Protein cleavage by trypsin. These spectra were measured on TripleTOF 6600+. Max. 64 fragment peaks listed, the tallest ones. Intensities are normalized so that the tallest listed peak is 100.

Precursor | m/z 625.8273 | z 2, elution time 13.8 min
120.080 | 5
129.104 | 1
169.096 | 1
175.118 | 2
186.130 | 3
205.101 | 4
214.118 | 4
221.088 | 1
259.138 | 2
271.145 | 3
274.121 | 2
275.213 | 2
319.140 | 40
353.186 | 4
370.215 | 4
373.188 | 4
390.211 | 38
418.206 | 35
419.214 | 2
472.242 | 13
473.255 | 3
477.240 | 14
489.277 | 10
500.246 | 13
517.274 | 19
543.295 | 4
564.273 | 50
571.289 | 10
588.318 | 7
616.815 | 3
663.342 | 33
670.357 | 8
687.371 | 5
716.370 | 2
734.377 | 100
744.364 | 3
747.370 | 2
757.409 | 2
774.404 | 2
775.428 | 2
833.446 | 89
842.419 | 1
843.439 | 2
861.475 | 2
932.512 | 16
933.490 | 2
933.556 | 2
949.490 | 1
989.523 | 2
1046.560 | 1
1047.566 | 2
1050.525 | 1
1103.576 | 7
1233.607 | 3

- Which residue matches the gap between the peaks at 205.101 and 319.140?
  Peak-to-peak difference 114.039; matches asparagine (N), residue mass 114.043.

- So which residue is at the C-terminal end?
  That is arginine (R).

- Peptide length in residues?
  Number of residues: 13.

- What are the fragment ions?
  120.08 [imm F]; 175.12 [y1]; 205.10 [b2]; 214.12 [int NV]; 319.14 [b3]; 373.19 [y4-NH3]; 390.21 [y4]; 418.21 [b4]; 477.24 [y5]; 489.28 [a5]; 500.25 [b5-NH3]; 517.27 [b5]; 543.30 [y12-H2O 2+]; 564.27 [y6]; 571.29 [b6-NH3]; 588.32 [b6]; 616.82 [parent-H2O 2+]; 663.34 [y7]; 670.36 [b7-NH3]; 687.37 [b7]; 716.37 [y8-H2O]; 734.38 [y8]; 774.40 [b8]; 833.45 [y9]; 843.44 [b9-H2O]; 932.51 [y10]; 1046.56 [y11]; 1103.58 [y12]

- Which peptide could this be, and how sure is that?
  FGNVVAVSSGASR
Probability: 0.99

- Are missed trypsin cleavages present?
  No, none.

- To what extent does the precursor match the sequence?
  Theory gives m/z 625.8280; the error is then -1.2 ppm.

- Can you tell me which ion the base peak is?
  The peak at m/z 734.377 is the ion y8, which here means the last 8 residues (AVSSGASR), charge 1+.

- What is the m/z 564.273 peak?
  m/z 564.273 represents y6, namely the last 6 residues (SSGASR), charge 1+.